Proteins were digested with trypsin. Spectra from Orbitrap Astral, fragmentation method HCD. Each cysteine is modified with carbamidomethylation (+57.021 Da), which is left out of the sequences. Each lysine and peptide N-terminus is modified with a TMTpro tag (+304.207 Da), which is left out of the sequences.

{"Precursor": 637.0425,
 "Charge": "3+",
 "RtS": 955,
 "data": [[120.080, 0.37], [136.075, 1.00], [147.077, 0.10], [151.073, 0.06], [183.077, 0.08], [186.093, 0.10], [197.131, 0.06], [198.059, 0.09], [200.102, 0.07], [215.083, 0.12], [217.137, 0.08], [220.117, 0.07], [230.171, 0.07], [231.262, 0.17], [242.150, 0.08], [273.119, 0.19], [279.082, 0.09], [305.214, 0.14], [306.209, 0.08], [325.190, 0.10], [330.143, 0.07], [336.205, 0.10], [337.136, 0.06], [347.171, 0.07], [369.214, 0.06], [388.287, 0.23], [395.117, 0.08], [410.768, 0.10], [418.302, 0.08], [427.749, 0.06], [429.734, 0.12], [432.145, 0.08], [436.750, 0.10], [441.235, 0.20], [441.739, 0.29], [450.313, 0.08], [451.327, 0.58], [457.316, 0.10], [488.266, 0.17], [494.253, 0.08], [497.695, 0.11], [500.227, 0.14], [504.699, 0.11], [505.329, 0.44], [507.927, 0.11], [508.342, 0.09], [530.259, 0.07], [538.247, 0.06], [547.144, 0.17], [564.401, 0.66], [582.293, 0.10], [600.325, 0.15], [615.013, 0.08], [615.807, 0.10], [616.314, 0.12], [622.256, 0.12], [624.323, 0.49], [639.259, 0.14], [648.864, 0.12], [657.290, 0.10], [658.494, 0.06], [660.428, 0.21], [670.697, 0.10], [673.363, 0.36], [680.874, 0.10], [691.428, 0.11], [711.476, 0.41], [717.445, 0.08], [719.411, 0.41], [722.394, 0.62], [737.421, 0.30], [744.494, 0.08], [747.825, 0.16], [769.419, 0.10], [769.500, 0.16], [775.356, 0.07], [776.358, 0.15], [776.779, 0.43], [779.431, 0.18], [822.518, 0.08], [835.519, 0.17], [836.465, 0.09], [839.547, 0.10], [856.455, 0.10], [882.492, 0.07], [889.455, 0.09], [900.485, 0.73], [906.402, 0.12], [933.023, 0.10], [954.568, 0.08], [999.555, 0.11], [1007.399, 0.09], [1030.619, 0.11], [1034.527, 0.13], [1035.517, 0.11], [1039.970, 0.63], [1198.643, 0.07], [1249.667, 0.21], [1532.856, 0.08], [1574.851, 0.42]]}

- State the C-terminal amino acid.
  The residue is lysine (K).

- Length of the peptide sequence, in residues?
  11 amino acid residues.

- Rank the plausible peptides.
  SIMTYVAQFLK
Posterior probability: 99%

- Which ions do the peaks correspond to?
  120.080 Imm-F
136.075 Imm-Y
305.214 cleaved tag
347.171 int. AQF
451.327 y(1)
505.329 b(2)
564.401 y(2)
711.476 y(3)
719.411 b(4)-H2O
737.421 b(4)
822.518 y(4)-NH3
839.547 y(4)
900.485 b(5)
999.555 b(6)
1198.643 b(8)

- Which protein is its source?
  Nesprin-1 (SYNE1, Q8NF91), residues 270 to 280.

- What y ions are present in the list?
  y1, y2, y3 and y4.

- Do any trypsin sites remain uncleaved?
  No site was missed.